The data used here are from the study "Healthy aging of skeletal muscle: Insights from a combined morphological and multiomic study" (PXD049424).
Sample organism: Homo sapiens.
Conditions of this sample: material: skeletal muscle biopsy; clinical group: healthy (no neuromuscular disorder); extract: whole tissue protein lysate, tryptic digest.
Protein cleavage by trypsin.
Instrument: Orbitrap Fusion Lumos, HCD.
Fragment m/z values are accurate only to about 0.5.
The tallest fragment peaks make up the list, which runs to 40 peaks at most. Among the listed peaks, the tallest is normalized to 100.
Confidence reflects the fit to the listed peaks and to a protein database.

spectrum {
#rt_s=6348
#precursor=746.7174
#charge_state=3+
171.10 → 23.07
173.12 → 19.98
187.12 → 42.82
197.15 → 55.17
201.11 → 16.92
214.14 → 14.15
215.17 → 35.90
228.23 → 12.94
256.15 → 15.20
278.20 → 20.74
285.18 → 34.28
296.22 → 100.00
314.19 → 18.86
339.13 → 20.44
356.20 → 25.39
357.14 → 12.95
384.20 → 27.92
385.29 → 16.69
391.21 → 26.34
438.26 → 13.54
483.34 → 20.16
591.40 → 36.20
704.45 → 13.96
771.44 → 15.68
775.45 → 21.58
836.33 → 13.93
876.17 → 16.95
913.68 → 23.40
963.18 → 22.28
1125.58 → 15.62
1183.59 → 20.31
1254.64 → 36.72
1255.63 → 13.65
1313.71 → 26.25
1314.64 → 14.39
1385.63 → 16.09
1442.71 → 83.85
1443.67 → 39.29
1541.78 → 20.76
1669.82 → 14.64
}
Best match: ITVVGVGAVGMAC[Glutathione]AISILMK 90%
Error: +0.5 ppm | Matched intensity: 70% | Cleavages seen: 14 of 19 | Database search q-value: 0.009 | From protein: L-lactate dehydrogenase A chain (LDHA, P00338) | Residues: 23-42 | Species: Homo sapiens | Precursor neutral mass: 2237.130 Da
Annotation: 187.12 a2 | 197.15 b2-H2O | 215.17 b2 | 278.20 y2 | 285.18 b6 2+ | 296.22 b3-H2O or y5 2+ | 314.19 b3 | 391.21 y3 | 591.40 y5 | 704.45 y6 | 771.44 y12 2+ | 775.45 y7 | 876.17 y15-H2O 2+ | 913.68 y16 2+ | 963.18 y17 2+ | 1183.59 y8 | 1254.64 y9 | 1255.63 y9 isotope | 1385.63 y10 | 1442.71 y11 | 1443.67 y11 isotope | 1541.78 y12 | 1669.82 y14